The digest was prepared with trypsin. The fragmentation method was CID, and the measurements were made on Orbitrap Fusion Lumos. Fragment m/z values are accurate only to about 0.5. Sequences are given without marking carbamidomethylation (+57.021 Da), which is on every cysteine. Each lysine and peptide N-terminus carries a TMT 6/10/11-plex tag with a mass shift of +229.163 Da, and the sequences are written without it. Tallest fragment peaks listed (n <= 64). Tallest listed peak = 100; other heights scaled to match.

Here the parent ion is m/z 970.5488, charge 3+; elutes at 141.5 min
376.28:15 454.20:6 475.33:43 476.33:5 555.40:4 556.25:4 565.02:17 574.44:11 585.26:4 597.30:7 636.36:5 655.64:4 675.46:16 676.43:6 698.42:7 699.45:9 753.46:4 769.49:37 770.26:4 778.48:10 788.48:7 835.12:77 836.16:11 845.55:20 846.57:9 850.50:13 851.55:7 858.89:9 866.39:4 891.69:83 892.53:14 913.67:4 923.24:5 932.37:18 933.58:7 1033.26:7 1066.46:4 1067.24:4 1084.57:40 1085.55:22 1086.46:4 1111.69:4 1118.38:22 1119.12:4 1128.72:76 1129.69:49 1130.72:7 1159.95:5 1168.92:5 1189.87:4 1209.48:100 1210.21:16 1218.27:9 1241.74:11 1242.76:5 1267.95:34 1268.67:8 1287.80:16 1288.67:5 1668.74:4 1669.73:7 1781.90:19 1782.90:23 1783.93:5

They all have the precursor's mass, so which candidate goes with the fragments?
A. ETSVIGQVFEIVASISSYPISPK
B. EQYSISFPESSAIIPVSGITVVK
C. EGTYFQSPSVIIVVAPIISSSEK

B. Matched ions (b and y): 3 for A, 16 for B and 1 for C.

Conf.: very high
Assignments: 376.28 y1 | 475.33 y2 | 574.44 y3 | 675.46 y4 | 788.48 y5 | 845.55 y6 | 1128.72 y9 | 565.02 y9²⁺ | 1241.74 y10 | 913.67 y16²⁺ | 850.50 b5 | 1084.57 b7 | 699.45 b10²⁺ | 778.48 b12²⁺ | 1668.74 b13 | 835.12 b13²⁺ | 1781.90 b14 | 891.69 b14²⁺ | 1033.26 b17²⁺ | 1118.38 b19²⁺ | 1218.27 b21²⁺ | 1267.95 b22²⁺ | 1111.69 y9-NH3 | 1066.46 b7-H2O | 769.49 b12-H2O²⁺ | 1209.48 b21-H2O²⁺ | 476.33 y2 iso1 | 676.43 y4 iso1 | 846.57 y6 iso1 | 851.55 b5 iso1 | 1085.55 b7 iso1 | 1129.69 y9 iso1 | 1242.76 y10 iso1 | 1782.90 b14 iso1